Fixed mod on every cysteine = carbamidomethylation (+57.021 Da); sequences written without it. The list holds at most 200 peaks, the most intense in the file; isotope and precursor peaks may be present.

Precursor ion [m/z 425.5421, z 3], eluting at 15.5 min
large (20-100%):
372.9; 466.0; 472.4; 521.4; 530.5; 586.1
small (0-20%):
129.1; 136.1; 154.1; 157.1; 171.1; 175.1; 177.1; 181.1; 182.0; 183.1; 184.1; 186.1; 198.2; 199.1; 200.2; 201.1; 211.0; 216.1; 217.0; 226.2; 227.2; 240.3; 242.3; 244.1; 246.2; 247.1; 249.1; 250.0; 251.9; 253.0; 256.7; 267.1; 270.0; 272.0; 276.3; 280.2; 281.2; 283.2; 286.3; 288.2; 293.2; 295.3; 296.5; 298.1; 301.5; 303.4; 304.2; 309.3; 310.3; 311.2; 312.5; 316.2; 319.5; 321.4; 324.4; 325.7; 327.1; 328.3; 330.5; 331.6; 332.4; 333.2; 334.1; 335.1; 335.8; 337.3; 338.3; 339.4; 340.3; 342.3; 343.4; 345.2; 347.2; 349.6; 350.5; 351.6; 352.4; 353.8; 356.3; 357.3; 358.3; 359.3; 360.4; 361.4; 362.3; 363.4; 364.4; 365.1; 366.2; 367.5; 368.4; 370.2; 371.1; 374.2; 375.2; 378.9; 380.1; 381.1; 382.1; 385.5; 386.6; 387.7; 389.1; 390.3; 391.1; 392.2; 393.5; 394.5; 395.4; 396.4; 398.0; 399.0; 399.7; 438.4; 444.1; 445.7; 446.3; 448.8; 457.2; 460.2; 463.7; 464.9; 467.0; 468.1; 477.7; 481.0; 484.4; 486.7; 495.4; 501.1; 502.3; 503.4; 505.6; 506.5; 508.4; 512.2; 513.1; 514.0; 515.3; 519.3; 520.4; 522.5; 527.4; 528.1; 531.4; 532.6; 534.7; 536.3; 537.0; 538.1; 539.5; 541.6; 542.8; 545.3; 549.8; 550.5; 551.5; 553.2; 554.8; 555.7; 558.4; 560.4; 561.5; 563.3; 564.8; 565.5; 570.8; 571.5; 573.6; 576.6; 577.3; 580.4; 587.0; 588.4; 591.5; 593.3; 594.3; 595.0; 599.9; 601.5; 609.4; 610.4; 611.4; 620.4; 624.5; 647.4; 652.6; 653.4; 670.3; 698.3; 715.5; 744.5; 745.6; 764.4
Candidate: SQEWPKESQR
Estimated confidence: 99%
Chemical formula: C54H83N17O19
Precursor mass error: -0.5 ppm
Intensity explained: 32%
Protein: Coagulation factor XI (F11, P03951)
Position in protein: 243-252
Peptide ends: one end was not made by the enzyme
Residues whose order the peaks leave open: S1-Q2, S8-R10
Peak identities: b2 (216.1), y5(2+) (324.4), b3 (345.2), y6(2+) (372.9), y3 (390.3), y7(2+) (466.0), y4 (519.3), y8-H2O(2+) (521.4), y8(2+) (530.5), y5 (647.4), y6 (744.5), y6 13C (745.6)

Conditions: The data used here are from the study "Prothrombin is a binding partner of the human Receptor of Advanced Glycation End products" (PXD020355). Organism of origin: Homo sapiens. Experimental condition: material: plasma; extract: pull-down eluate, SDS-PAGE gel band, trypsin and chymotrypsin in-gel digest; fraction: gel spot 36. Protease: trypsin. Mass spectrometer: LTQ Orbitrap. Fragmentation method: CID. Fragment masses are of low resolution, good to about 0.5 m/z.